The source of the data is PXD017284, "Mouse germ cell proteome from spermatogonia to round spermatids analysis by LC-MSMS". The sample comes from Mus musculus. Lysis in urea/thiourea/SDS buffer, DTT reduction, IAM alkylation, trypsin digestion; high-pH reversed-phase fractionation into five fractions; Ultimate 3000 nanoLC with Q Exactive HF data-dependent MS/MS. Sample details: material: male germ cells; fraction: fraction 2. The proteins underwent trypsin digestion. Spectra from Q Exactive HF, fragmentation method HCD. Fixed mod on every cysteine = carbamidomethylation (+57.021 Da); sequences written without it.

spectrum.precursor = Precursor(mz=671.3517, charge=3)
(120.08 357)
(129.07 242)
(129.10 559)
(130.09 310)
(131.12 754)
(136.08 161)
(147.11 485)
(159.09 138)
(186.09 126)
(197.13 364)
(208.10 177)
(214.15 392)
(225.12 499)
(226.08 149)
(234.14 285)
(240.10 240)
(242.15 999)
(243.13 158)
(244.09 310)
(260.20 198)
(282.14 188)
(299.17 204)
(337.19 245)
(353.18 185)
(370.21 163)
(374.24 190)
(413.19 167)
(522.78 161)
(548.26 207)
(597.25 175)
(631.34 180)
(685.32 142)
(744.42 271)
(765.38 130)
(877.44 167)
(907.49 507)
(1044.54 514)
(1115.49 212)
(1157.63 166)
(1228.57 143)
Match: IQQLENEIHYLQENLK [almost certain]
Calculated monoisotopic mass: 2011.0375 Da | Precursor mass error: -2.1 ppm | Matched intensity: 60% | From protein: Centriolin (Cntrl, A2AL36) | Protein positions: 910-925 | Taxon: Mus musculus | Order not fixed by the main ion series: I1-Q2, E5-E7, Q12-E13
Peaks accounted for:
- y1, 147.11
- y2, 260.20
- y3, 374.24
- y5, 631.34
- y6, 744.42
- y7, 907.49
- y8, 1044.54
- y8^2, 522.78
- y9, 1157.63
- y12^2, 765.38
- b2, 242.15
- b3, 370.21
- y1-H2O, 129.10
- y1-NH3, 130.09
- y14-NH3^2, 877.44
- b2-NH3, 225.12
- b3-NH3, 353.18
- a2, 214.15
- int. EN-H2O, 226.08
- int. EN, 244.09
- immonium Y, 136.08